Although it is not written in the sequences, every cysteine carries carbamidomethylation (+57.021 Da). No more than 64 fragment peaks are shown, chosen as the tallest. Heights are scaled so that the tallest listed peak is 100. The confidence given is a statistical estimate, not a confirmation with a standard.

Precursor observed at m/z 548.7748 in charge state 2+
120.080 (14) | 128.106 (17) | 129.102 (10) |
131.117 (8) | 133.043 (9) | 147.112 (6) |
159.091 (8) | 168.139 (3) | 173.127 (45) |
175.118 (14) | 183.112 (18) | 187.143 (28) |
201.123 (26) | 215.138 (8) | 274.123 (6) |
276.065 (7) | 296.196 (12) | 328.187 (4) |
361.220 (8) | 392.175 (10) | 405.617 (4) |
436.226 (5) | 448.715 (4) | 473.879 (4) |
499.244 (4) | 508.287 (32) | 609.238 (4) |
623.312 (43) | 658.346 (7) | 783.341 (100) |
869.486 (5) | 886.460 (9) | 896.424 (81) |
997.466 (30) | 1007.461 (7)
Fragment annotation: 175.118 -> y(1), 361.220 -> y(3), 508.287 -> y(4), 623.312 -> y(5), 783.341 -> y(6), 392.175 -> y(6) 2+, 896.424 -> y(7), 448.715 -> y(7) 2+, 997.466 -> y(8), 499.244 -> y(8) 2+, 201.123 -> b(2), 183.112 -> b(2)-H2O, 296.196 -> b(3)-H2O, 173.127 -> a(2), 187.143 -> internal-TL-CO, 215.138 -> internal-TL, 274.123 -> internal-LC, 276.065 -> internal-CD, 120.080 -> imm F, 133.043 -> imm C(cam)
Possible peptides:
* VTLCDFSVR (firm)
Elemental formula: C47H77N13O15S; Mass error: -2.9 ppm; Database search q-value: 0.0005; Species: Caenorhabditis elegans; Residues the ladder does not order: S7-V8

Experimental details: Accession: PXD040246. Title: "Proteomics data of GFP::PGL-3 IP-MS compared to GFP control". The sample was prepared from Caenorhabditis elegans. The sample: material: embryos; treatment: heat stress (26 °C); extract: GFP-Trap immunoprecipitation. Cleaved with trypsin. The spectra come from Orbitrap Exploris 480, and fragmentation was by HCD.